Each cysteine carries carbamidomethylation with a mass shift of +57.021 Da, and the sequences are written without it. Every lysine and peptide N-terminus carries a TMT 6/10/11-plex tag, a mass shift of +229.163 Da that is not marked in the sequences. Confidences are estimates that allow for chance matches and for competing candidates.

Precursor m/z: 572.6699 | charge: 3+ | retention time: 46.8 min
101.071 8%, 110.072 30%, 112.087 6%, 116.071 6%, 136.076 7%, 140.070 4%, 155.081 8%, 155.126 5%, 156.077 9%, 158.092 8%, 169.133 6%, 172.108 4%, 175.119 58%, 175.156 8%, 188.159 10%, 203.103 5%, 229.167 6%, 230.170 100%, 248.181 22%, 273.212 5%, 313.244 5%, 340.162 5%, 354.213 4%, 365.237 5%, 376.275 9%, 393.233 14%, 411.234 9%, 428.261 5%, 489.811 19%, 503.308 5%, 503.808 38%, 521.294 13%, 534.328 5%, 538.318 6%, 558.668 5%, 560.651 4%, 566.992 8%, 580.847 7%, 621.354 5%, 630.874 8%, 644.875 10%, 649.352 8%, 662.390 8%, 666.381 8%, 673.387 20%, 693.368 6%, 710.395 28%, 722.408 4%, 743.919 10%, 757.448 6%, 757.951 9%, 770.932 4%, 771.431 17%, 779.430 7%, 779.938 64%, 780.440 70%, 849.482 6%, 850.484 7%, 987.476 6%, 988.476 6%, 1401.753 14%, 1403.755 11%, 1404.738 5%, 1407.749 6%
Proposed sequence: YQQKPGQGPVR - near certain, 99%
PTMs: only the fixed ones; Calculated mass: 1714.9884 Da; Mass error: -0.3 ppm; Intensity explained: 46%; Bond coverage: 8 of 10; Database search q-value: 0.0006; Source protein: Ig-like domain-containing protein (A0AAA9SGJ8); Taxon: Bos taurus; Neutral mass: 1714.988 Da; Cleavage: one end was not made by the enzyme; Order not shown by the fragments: P5-G6, P9-V10
Peak annotations:
mz,ion
101.071,immonium Q
112.087,immonium R-NH3
136.076,immonium Y
158.092,y1-NH3
175.119,y1
230.170,intact tag
340.162,int PGQG
354.213,y3-NH3
365.237,a1
393.233,b1
411.234,y4-NH3
428.261,y4
503.808,b4++
521.294,b2
534.328,y8++
566.992,precursor-NH3+++
580.847,b6++
621.354,a3
644.875,b7++
649.352,b3
662.390,y10++
673.387,b8++
693.368,y7-NH3
710.395,y7

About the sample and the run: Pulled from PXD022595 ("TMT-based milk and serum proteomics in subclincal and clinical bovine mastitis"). Source organism: Bos taurus. The sample: material: serum. Proteolysis was carried out with trypsin. Spectrometer: Q Exactive.